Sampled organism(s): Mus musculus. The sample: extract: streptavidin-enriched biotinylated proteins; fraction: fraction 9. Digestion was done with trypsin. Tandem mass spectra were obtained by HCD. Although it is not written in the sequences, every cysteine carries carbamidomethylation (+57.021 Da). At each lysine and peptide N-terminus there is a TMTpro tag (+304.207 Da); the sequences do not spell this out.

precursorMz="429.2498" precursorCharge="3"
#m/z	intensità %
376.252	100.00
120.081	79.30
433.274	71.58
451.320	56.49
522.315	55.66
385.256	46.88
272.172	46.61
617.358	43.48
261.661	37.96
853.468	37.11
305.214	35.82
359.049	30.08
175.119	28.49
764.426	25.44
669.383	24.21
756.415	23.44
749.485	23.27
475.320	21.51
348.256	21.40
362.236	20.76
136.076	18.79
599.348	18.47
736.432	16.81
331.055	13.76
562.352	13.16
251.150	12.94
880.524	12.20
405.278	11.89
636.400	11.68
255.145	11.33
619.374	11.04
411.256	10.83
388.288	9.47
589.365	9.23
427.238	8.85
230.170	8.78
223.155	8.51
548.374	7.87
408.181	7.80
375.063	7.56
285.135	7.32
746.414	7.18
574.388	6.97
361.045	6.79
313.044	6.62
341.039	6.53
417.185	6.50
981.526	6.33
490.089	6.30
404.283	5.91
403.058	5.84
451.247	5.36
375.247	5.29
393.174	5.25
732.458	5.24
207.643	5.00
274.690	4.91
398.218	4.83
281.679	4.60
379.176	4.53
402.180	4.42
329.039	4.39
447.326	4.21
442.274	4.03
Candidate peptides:
1) GAPSFHLPR	0.99
Modified residues: only the fixed ones
Elemental formula: C53[13C]7H93N15[15N]2O14
Calculated mass: 1284.7263 Da
Precursor error: +1.0 ppm
Explained intensity: 59%
Observed mass: 1284.728 Da
Ions assigned:
120.081: immonium F
175.119: y1
223.155: internal HL-CO
251.150: internal HL
255.145: y2-NH3
261.661: y4++
272.172: y2
285.135: internal FH
305.214: intact tag
362.236: b1
385.256: y3
398.218: internal FHL
405.278: a2
427.238: y7++
433.274: b2
451.247: b6++
522.315: y4
589.365: a4
599.348: b4-H2O
617.358: b4
669.383: y5
736.432: a5
746.414: b5-H2O
756.415: y6
764.426: b5
853.468: y7